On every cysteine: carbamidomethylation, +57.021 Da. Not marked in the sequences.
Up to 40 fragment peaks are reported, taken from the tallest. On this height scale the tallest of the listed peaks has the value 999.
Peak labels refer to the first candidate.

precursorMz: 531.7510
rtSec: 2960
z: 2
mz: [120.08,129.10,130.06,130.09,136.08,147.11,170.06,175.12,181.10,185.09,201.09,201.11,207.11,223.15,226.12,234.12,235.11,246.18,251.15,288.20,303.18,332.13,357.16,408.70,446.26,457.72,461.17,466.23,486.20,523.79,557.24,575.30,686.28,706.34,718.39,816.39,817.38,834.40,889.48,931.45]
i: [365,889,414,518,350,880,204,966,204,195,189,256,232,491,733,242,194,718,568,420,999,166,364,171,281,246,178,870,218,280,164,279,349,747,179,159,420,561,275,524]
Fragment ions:
mz,ion
147.11,y1
246.18,y2
446.26,y4
575.30,y5
706.34,y6
834.40,y7
931.45,y8
466.23,y8^2+
357.16,b3
129.10,y1-18
130.09,y1-17
816.39,y7-18
817.38,y7-17
408.70,y7-18^2+
457.72,y8-17^2+
201.11,a2
201.09,internal-EA
226.12,internal-PQ
332.13,internal-MEA
461.17,internal-MEAE
486.20,internal-PQME
557.24,internal-PQMEA
686.28,internal-PQMEAE
First choice: MPQMEAEVK - high, 99%
PTMs: none
Explained intensity: 60%
Cleavages seen: 7 of 8

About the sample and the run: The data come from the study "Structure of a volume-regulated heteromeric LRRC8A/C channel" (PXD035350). Species listed for the study: Homo sapiens and Mus musculus. Affinity-purified complexes digested with iST kit, heavy peptides spiked in; nanoUPLC C18 column, 60 min gradient, Orbitrap Exploris 480 in PRM mode and DDA. Proteolysis was carried out with trypsin. Run on Orbitrap Exploris 480.